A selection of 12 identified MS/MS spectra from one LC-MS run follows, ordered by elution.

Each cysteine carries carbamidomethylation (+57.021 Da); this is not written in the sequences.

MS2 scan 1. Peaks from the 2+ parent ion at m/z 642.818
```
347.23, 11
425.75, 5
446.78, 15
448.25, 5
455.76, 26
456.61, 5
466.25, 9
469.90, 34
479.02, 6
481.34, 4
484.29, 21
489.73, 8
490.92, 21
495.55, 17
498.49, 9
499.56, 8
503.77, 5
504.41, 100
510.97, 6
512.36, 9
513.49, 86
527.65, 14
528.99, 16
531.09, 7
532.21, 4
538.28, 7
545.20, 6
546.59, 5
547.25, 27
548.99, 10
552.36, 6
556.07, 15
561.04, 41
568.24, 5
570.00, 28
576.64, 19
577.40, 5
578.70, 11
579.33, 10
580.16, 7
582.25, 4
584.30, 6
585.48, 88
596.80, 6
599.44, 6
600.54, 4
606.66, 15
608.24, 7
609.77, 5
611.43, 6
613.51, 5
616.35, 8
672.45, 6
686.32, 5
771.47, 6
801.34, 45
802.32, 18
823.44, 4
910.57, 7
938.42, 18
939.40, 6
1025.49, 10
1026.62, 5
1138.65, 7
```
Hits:
* DNAGRSAEHSLK: 0.99
Protein's organism: Schizosaccharomyces pombe
Interpreted peaks:
347.23: y(3)
466.25: y(4)-18
469.90: b(9)^2
484.29: y(4)
504.41: b(10)-18^2
513.49: b(10)^2
570.00: b(11)^2
584.30: b(6)-17
585.48: y(11)^2
672.45: b(7)
771.47: y(7)
801.34: b(8)
802.32: b(8) isotope
910.57: y(8)-17
938.42: b(9)
939.40: b(9) isotope
1025.49: b(10)
1026.62: b(10) isotope
1138.65: b(11)

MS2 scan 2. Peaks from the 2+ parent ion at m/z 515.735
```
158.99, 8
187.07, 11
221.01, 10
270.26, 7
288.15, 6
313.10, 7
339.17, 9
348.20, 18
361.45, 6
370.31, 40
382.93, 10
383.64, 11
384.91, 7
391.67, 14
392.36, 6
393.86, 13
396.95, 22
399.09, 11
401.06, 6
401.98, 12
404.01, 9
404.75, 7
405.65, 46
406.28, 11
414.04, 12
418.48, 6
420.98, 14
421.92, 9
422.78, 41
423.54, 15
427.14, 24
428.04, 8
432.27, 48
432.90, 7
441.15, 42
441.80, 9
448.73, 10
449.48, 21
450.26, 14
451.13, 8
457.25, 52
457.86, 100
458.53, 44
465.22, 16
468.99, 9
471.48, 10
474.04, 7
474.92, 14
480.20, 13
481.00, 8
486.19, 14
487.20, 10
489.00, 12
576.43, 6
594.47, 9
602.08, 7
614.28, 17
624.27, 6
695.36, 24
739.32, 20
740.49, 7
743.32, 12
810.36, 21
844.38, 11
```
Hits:
* DATEKGHAAM: 0.99
Protein's organism: Schizosaccharomyces pombe
Interpreted peaks:
158.99: a(2)
187.07: b(2)
221.01: y(2)
270.26: b(3)-18
288.15: b(3)
370.31: b(7)^2
399.09: b(4)-18
405.65: b(8)^2
422.78: y(8)^2
441.15: b(9)^2
458.53: y(9)^2
486.19: y(5)
602.08: b(6)
614.28: y(6)
739.32: b(7)
740.49: b(7) isotope
743.32: y(7)
810.36: b(8)
844.38: y(8)

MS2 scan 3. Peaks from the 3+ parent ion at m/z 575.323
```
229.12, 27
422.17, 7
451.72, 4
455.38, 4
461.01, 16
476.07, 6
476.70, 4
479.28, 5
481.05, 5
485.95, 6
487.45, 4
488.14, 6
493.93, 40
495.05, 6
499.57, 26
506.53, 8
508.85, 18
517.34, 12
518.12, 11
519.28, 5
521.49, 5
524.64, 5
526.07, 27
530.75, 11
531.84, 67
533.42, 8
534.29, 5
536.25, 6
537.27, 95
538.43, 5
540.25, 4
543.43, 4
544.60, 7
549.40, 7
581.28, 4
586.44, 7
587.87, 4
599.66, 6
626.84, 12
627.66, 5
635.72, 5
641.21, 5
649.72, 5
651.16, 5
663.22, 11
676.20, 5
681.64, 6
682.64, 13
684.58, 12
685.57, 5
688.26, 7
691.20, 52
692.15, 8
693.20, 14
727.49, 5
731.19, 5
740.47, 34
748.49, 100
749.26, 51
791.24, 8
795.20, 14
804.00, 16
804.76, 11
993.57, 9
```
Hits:
* DERVLNKQRNNKPL: 0.90
Protein's organism: Schizosaccharomyces pombe
Interpreted peaks:
229.12: y(2)
493.93: y(12)^3
499.57: y(8)^2 or b(12)^3
531.84: b(13)^3
537.27: y(13)^3
684.58: b(11)^2
727.49: b(6)
740.47: y(12)^2
748.49: b(12)^2

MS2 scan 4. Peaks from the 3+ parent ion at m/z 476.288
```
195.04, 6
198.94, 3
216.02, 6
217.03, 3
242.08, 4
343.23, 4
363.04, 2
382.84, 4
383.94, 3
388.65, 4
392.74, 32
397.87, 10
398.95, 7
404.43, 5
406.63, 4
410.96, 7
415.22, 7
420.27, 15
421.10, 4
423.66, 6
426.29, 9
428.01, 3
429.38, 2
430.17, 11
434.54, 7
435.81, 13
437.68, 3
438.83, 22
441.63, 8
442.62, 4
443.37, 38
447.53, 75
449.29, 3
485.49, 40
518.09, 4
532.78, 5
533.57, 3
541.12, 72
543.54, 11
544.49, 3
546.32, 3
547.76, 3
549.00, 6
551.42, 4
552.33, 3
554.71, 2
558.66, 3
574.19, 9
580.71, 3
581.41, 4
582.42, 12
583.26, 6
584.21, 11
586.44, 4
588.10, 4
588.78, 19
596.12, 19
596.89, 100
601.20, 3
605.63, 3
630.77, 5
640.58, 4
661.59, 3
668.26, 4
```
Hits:
* VRSRVSPGLKLQS: 0.99
Protein's organism: Schizosaccharomyces pombe
Interpreted peaks:
420.27: b(8)^2
441.63: b(12)^3
443.37: y(12)^3
541.12: b(10)^2

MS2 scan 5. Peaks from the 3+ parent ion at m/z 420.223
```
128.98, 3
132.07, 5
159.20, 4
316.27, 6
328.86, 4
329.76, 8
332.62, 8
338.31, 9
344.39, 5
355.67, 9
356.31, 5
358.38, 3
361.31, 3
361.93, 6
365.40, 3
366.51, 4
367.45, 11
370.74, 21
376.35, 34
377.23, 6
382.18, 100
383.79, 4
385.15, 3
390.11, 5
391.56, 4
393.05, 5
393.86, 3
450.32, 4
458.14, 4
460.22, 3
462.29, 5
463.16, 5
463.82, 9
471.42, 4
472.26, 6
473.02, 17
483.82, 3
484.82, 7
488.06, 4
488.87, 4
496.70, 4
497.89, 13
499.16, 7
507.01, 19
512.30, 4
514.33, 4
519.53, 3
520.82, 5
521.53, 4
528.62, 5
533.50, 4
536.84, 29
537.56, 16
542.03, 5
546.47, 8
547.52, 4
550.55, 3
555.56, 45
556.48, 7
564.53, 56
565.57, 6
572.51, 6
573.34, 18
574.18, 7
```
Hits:
* DAKFSHRTPSL: 0.99
Protein's organism: Schizosaccharomyces pombe
Interpreted peaks:
132.07: y(1)
316.27: y(3)
355.67: y(6)^2
382.18: y(10)^3
462.29: b(4)
473.02: y(8)^2
536.84: y(9)^2
555.56: b(10)-18^2
564.53: b(10)^2
573.34: y(5)
574.18: y(5) isotope

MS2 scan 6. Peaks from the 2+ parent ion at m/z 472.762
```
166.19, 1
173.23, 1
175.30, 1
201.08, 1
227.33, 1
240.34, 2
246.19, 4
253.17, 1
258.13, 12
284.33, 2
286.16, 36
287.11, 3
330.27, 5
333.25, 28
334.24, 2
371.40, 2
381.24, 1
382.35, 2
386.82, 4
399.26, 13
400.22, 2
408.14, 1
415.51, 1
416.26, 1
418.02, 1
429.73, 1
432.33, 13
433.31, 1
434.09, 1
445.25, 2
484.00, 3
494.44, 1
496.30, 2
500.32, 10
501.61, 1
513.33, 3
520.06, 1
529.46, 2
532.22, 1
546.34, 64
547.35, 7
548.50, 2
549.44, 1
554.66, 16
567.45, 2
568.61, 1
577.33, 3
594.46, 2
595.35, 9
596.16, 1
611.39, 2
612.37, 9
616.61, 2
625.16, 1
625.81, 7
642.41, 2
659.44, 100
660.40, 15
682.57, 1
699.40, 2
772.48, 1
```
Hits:
* DGIINVSAR: 0.99
Protein's organism: Schizosaccharomyces pombe
Interpreted peaks:
246.19: y(2)
258.13: a(3)
286.16: b(3)
330.27: y(6)^2
333.25: y(3)
386.82: y(7)^2
399.26: b(4)
400.22: b(4) isotope
432.33: y(4)
433.31: y(4) isotope
496.30: b(5)-17
513.33: b(5)
546.34: y(5)
547.35: y(5) isotope
594.46: b(6)-18
595.35: b(6)-17
596.16: b(6)-17 isotope
612.37: b(6)
659.44: y(6)
660.40: y(6) isotope
699.40: b(7)

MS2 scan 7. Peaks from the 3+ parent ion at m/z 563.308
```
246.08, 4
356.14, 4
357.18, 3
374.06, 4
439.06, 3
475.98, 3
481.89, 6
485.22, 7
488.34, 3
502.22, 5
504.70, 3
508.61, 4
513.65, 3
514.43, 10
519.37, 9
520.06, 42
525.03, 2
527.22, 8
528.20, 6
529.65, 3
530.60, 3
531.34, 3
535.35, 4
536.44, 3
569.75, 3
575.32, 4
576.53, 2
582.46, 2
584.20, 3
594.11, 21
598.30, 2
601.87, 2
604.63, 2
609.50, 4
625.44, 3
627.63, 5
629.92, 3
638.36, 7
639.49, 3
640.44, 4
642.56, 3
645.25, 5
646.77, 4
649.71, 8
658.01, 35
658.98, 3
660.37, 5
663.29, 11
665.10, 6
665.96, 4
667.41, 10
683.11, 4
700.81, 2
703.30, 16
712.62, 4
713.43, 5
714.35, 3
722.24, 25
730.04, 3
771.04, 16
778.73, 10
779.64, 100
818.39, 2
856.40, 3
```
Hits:
* DLKGIANKQFAQQNL: 0.98
Protein's organism: Schizosaccharomyces pombe
Interpreted peaks:
246.08: y(2)
502.22: y(4)
520.06: b(14)^3
594.11: b(11)^2
598.30: b(6)
658.01: b(12)^2
703.30: y(6)-17
722.24: b(13)^2
778.73: b(14)^2 or y(14)-17^2

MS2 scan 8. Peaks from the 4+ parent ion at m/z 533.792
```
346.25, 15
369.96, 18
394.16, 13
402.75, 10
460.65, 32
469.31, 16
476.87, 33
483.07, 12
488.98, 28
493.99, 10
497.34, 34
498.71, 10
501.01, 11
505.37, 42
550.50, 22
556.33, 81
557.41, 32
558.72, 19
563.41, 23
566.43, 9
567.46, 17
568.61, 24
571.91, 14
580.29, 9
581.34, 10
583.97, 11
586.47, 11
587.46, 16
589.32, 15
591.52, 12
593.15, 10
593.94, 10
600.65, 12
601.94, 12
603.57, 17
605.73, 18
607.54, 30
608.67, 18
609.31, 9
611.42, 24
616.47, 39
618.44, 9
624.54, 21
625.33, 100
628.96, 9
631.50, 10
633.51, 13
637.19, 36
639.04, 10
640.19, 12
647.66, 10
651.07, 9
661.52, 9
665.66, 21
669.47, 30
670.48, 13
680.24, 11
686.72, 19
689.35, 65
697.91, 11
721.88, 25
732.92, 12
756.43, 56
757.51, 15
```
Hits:
* DRYKKLDDTLKSISFRF: 0.99
Protein's organism: Schizosaccharomyces pombe
Interpreted peaks:
460.65: b(7)^2
469.31: y(3)
556.33: y(4)
557.41: y(4) isotope
563.41: b(4)
568.61: b(9)^2
607.54: y(10)^2
625.33: b(10)^2
669.47: y(5)
670.48: y(5) isotope
689.35: b(11)^2
756.43: y(6)
757.51: y(6) isotope

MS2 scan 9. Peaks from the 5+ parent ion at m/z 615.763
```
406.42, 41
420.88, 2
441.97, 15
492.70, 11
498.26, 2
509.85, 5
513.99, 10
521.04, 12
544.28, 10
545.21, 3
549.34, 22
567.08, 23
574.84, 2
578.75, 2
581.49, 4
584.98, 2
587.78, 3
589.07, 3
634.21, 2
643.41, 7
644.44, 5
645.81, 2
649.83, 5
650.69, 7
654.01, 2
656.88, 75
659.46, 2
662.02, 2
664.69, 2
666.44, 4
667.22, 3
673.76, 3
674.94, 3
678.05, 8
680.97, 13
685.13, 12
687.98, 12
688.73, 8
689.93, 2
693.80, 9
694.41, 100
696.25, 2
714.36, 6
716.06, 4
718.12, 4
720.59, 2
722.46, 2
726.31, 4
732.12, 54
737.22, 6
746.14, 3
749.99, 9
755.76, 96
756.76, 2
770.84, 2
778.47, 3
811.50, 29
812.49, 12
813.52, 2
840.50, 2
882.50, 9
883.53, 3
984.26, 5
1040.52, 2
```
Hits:
* DKTKWGGKGVLKAVGNVNNIIAPAVVKANL: 0.90
Protein's organism: Schizosaccharomyces pombe
Interpreted peaks:
406.42: y(8)^2
441.97: y(9)^2
544.28: y(5)
545.21: y(5) isotope
643.41: y(6)
659.46: b(5)
694.41: b(20)^3
714.36: y(7)
732.12: b(21)^3
755.76: b(22)^3
811.50: y(8)
812.49: y(8) isotope
882.50: y(9)

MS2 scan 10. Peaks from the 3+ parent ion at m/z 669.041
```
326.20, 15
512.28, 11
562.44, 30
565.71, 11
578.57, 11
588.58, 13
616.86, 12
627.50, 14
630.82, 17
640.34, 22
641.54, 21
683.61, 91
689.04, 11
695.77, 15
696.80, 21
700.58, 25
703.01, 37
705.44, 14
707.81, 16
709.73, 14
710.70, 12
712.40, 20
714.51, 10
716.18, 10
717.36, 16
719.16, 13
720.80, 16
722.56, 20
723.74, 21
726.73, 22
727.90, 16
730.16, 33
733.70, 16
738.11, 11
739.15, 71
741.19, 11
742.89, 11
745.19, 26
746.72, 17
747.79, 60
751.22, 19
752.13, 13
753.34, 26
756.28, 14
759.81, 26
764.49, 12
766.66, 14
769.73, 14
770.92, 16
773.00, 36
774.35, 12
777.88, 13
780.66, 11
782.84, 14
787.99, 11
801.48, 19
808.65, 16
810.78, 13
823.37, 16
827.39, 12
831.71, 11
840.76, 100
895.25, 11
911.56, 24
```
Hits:
* DPIWQPILMPNGKVLRAG: 0.90
Protein's organism: Schizosaccharomyces pombe
Interpreted peaks:
326.20: b(3)
512.28: b(4)
578.57: y(11)^2
640.34: b(5)
683.61: y(13)^2
700.58: y(7)
747.79: y(14)^2
840.76: y(15)^2
911.56: y(9)

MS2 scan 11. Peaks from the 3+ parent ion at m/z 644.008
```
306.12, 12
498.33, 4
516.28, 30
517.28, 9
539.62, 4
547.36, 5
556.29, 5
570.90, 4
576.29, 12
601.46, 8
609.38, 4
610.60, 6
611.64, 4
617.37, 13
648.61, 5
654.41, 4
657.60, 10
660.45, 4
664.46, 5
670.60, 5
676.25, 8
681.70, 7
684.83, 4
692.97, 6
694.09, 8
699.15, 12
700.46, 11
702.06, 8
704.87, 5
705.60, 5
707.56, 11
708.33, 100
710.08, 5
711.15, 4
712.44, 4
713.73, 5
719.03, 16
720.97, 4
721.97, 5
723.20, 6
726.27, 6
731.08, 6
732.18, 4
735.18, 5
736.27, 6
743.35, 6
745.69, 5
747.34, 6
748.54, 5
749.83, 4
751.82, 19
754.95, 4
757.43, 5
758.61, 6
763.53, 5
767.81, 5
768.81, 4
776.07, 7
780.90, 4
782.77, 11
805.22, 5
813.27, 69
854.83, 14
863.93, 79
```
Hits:
* DKGIAACIEKNLTPITW: 0.90
Protein's organism: Schizosaccharomyces pombe
Interpreted peaks:
306.12: y(2)
516.28: y(4)
517.28: y(4) isotope
556.29: b(6)
576.29: b(16)^3
617.37: y(5)
657.60: b(12)^2
699.15: b(13)-18^2 or b(7)-17
708.33: b(13)^2
813.27: b(15)^2
863.93: b(16)^2

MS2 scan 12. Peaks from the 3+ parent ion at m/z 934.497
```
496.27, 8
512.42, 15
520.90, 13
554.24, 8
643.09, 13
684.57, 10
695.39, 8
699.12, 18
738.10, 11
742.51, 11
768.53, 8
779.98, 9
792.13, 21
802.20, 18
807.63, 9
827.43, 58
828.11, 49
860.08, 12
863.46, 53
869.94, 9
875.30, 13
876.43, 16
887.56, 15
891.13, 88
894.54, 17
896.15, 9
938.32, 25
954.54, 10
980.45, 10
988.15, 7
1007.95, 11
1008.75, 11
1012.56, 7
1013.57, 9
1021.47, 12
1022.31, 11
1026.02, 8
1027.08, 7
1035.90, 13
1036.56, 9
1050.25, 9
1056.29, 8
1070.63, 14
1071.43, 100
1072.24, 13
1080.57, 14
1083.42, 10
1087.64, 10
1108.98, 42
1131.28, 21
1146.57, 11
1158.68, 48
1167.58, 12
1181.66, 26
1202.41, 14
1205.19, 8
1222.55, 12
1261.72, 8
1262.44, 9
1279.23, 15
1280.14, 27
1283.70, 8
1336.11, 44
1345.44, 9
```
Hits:
* [+42.0106]-M[+15.9949]DPSLIKVVNQLQEAFSTVGVQNLI: 0.90
Protein's organism: Schizosaccharomyces pombe
Interpreted peaks:
699.12: b(12)^2
742.51: y(7)
827.43: b(14)^2
1013.57: a(9)
1108.98: b(20)^2
1222.55: b(22)^2
1279.23: b(23)^2
1283.70: b(11)
1336.11: b(24)^2

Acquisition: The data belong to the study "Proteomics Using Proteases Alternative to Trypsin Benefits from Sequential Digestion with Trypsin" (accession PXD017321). The sample was obtained from Schizosaccharomyces pombe OY26. Sample conditions: strain: oy26; material: whole cell lysate; extract: in-gel digest with AspN. Digested with Asp-N. Acquisition details: instrument LTQ Orbitrap Elite, fragmentation CID. Fragment tolerance: 0.5 m/z.